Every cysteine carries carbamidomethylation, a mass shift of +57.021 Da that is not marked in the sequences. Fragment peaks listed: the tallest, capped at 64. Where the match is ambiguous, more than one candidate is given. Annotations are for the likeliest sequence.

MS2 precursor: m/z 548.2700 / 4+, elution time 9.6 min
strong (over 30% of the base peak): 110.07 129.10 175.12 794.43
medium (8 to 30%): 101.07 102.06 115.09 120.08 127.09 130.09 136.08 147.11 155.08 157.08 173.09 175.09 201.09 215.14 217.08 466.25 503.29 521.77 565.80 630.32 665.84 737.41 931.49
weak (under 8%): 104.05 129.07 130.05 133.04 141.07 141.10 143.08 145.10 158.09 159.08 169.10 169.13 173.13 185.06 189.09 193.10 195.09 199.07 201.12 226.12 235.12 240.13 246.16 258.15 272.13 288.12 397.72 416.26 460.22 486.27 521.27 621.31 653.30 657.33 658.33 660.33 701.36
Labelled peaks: 175.12 [y1 +R], 246.16 [y2 +A], 416.26 [y4 +AV], 503.29 [y5 +S], 737.41 [y7 +PH], 794.43 [y8 +G], 397.72 [y8 2+], 931.49 [y9 +H], 466.25 [y9 2+], 565.80 [y11 2+ +AQ], 630.32 [y12 2+ +E], 665.84 [y13 2+ +A], 701.36 [y14 2+ +A], 460.22 [b4], 660.33 [b6 +LS], 158.09 [y1-NH3], 486.27 [y5-NH3], 521.27 [y10-H2O 2+], 521.77 [y10-NH3 2+], 621.31 [y12-H2O 2+], 657.33 [y13-NH3 2+], 175.09 [a2], 115.09 [int AA-CO], 127.09 [int GP-CO], 141.07 [int SA-H2O], 143.08 [int AA], 155.08 [int GP], 159.08 [int SA], 173.09 [int EA-CO], 173.13 [int LS-CO], 189.09 [int SE-CO], 195.09 [int HG], 199.07 [int SE-H2O], 201.09 [int EA], 201.12 [int LS], 217.08 [int SE], 235.12 [int PH], 240.13 [int KE-H2O], 258.15 [int KE], 272.13 [int EAA], 288.12 [int SEA], 101.07 [Q immonium], 102.06 [E immonium], 104.05 [M immonium], 110.07 [H immonium]
Leading candidate: AMKELSEAAEAQHGPHSAVAR
Conf.: probable, 90%
Modifications: none
Molecular formula: C91H148N30O31S
Monoisotopic mass: 2189.0647 Da
Precursor error: -6.3 ppm
Protein match: Syntaxin-11 (STX11, O75558)
Location: 106-126
Residues the ladder does not order: A1-E4, L5-S6, A11-Q12, P15-H16, A18-V19

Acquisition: Sample origin: Homo sapiens. The sample: material: peripheral blood mononuclear cells; treatment: inflammatory stimulation; extract: nuclear proteins; method: Q Exactive LC-MS/MS. The sample was digested using trypsin. Method used for fragmentation: HCD.